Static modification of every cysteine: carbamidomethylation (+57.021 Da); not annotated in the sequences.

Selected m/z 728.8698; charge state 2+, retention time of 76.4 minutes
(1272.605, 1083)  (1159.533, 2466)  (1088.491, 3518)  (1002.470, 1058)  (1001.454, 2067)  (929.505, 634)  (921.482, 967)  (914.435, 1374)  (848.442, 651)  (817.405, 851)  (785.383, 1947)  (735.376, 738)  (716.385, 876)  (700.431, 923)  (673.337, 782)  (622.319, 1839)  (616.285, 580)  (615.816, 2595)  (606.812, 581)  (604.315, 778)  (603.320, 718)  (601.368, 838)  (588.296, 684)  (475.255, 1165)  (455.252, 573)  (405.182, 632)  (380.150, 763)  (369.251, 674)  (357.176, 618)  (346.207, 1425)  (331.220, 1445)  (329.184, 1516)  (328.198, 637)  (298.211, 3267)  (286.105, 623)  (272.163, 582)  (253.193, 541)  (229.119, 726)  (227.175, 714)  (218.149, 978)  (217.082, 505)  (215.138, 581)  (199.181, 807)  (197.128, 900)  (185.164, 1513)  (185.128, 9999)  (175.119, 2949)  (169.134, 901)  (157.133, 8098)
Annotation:
* 157.13 = a2
* 185.13 = b2
* 199.18 = internal-LL-CO
* 217.08 = internal-SE
* 218.15 = y2
* 227.18 = internal-LL
* 272.16 = internal-LAS
* 298.21 = b3
* 328.20 = y3-H2O
* 329.18 = y3-NH3
* 346.21 = y3
* 369.25 = b4
* 475.26 = y4
* 604.32 = y5-H2O
* 622.32 = y5
* 785.38 = y6
* 817.41 = b8-H2O
* 914.44 = y7
* 1001.45 = y8
* 1088.49 = y9
* 1159.53 = y10
* 1272.61 = y11
Sequences that fit:
  ALLASSEYFEQAK 99%
Modified residues: none; Calculated mass: 1455.7246 Da; Mass error: +0.3 ppm; Bond coverage: 10 of 12; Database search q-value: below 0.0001; From protein: Dihydrolipoyl dehydrogenase (lpdA2, Q1LFJ3); Measured neutral mass: 1455.725 Da; Residues the ladder does not order: A1-L2, A12-K13

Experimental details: Organism(s): Cupriavidus metallidurans CH34. Proteins were cut into peptides with trypsin. Recorded with HCD fragmentation (instrument: Orbitrap Exploris 480).